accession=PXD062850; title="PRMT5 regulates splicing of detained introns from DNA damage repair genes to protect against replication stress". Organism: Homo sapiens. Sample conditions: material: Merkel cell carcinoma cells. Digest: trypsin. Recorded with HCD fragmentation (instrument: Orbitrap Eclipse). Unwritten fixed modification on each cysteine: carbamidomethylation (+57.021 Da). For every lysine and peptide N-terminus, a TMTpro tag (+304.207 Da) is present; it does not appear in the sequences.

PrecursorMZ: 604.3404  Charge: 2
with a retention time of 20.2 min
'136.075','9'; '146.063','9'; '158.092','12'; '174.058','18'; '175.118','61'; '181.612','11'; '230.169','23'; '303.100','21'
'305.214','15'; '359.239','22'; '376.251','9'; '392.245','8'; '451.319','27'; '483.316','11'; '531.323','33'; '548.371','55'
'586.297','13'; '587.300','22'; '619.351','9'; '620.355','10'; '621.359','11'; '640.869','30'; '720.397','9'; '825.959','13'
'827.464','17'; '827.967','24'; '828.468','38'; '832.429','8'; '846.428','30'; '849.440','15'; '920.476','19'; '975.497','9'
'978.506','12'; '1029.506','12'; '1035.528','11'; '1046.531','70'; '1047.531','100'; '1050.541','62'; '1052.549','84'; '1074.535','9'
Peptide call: AGWTEALR [very high]
Error: -1.6 ppm | Intensity explained: 18% | Backbone bonds with an ion: 6 of 7 | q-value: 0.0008 | From protein: Threonylcarbamoyl-AMP synthase (YRDC, Q86U90) | Protein positions: 64-71 | Measured neutral mass: 1206.666 Da | Order taken from the database: G2-W3
Fragment ions: y1-NH3 158.092, y1 175.118, intact tag 305.214, y3 359.239, b1 376.251, b3 619.351, b4 720.397, y7 832.429, b5 849.440, b6 920.476